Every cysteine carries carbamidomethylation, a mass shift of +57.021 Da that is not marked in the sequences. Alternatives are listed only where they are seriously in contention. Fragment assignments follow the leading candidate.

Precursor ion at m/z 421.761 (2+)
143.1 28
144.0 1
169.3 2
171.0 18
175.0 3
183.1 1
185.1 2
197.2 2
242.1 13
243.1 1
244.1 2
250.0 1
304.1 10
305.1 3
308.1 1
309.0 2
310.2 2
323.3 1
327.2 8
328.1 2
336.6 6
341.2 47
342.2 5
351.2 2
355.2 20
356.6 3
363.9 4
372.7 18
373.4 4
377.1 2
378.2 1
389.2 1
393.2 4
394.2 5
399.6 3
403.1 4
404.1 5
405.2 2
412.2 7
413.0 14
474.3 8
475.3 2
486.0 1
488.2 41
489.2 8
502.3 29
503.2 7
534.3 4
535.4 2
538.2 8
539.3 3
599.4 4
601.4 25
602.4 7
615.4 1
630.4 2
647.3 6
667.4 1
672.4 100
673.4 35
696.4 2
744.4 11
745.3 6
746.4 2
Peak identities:
y2 +PK: 244.1
y3 +P: 341.2
y4 +F: 488.2
y5 +L: 601.4
y6 +A: 672.4
y6++: 336.6
y7++ +I: 393.2
b2 +GI: 171.0
b3 +A: 242.1
b4 +L: 355.2
b5 +F: 502.3
b6 +P: 599.4
b7 +P: 696.4
a2: 143.1
a4: 327.2
a5: 474.3
precursor-H2O++: 413.0
y4 isotope: 489.2
b5 isotope: 503.2
y5 isotope: 602.4
y6 isotope: 673.4
Possible sequences:
#1 GIALFPPK, 99%
Elemental formula: C42H67N9O9
Calculated mass: 841.5062 Da
Backbone bonds with an ion: 7 of 7
Species: Thermaerobacillus caldiproteolyticus
Residues whose order the peaks leave open: none

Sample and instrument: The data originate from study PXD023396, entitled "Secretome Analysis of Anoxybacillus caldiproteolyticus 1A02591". The sample originates from Thermaerobacillus caldiproteolyticus. Protein cleavage by trypsin. Instrument: LTQ Orbitrap Elite (fragmentation by CID). Fragment masses are of low resolution, good to about 0.5 m/z.